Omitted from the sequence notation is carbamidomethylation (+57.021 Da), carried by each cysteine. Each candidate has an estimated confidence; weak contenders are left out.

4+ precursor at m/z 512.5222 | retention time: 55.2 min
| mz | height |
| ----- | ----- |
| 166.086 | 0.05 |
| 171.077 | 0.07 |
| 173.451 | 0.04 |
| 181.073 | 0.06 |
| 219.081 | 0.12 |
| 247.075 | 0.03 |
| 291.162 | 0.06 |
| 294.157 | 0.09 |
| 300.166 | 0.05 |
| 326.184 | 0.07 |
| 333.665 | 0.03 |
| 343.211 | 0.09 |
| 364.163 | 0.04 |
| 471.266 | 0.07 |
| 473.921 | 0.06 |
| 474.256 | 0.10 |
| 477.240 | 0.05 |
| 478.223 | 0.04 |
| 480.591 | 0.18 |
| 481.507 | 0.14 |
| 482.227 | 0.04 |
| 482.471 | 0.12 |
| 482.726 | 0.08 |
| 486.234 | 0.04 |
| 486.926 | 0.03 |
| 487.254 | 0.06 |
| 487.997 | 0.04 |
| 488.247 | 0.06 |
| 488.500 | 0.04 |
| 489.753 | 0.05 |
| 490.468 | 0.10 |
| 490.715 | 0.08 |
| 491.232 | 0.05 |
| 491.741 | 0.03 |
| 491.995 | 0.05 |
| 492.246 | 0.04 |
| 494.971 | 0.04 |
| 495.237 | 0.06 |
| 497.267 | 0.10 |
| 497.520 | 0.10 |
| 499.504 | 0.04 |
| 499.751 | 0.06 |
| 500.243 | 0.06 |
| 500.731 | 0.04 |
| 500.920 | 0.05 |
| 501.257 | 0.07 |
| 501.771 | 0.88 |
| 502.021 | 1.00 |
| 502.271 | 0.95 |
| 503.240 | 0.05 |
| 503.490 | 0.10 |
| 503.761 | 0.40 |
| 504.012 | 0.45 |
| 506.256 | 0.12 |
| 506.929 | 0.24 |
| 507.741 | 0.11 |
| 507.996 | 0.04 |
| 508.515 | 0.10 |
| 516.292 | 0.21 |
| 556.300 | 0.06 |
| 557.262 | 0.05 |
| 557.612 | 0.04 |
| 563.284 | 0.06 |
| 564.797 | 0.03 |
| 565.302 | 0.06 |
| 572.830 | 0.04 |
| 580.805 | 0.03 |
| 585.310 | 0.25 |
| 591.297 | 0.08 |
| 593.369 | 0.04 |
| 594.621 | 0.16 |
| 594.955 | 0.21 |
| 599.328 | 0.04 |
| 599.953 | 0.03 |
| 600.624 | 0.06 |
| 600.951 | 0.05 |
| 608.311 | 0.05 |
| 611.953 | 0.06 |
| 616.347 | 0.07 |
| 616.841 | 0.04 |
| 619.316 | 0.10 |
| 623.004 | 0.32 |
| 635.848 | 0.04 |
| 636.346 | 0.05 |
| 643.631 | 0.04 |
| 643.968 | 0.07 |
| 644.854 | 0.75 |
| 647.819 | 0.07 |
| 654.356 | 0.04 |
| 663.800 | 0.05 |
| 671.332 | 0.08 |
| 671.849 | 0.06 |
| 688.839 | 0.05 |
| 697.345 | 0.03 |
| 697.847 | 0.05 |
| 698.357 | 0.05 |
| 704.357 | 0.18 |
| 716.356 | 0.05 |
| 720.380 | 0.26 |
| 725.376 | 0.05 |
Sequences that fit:
1. (+43.01)-HLSNLPSSHPVVHQQPAR (80%)
Measured neutral mass: 2046.060 Da
Fragment matches: [(181.073, "b1"), (294.157, "b2"), (300.166, "y5²⁺"), (326.184, "y3-NH3"), (343.211, "y3"), (471.266, "y4"), (480.591, "y13³⁺"), (495.237, "b4"), (499.751, "b9-H2O²⁺"), (500.243, "b9-NH3²⁺"), (516.292, "y9²⁺"), (556.300, "y15³⁺"), (585.310, "y16³⁺"), (591.297, "b5-NH3"), (599.328, "y5"), (608.311, "b5"), (623.004, "y17³⁺"), (671.849, "y12²⁺"), (716.356, "b13-NH3²⁺"), (720.380, "y13²⁺")]

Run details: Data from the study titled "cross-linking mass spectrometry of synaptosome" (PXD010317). The biological material was derived from Mus musculus. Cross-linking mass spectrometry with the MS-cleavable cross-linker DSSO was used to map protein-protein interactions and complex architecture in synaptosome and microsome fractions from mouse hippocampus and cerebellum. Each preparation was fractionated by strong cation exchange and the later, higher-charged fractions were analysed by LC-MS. Experimental condition: run type: fraction series; strain: C57BL/6; material: cerebellum; extract: synaptosome fraction; treatment: DSSO cross-linking; fraction: SCX fraction 19. The enzyme used for digestion was trypsin. Fragment spectra were generated by CID and measured on LTQ Orbitrap Elite.